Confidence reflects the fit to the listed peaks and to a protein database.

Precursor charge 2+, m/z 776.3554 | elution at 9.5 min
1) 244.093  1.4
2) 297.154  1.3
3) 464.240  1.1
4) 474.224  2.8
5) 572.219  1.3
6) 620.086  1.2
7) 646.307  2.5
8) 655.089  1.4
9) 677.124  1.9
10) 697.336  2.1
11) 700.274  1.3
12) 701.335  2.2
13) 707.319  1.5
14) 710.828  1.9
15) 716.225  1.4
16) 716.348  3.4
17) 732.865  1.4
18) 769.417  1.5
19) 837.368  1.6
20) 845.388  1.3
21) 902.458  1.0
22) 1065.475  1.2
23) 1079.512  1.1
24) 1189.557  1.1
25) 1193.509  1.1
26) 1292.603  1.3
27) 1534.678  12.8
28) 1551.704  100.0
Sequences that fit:
- KTEDLEETKDTEN (0.90)
Modifications: none; Share of listed intensity explained: 73%; Cleavages seen: 5 of 12; Precursor neutral mass: 1550.696 Da
Marked peaks: y2-H2O (244.093); b4 (474.224); y6 (707.319); b6 (716.348); b7 (845.388); b10 (1189.557); y10 (1193.509); p (1551.704)

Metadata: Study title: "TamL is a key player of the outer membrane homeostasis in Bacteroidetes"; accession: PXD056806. Sample: Flavobacterium johnsoniae. Sample details: medium: CYE medium. Digestion was done with trypsin. Spectra from timsTOF Pro.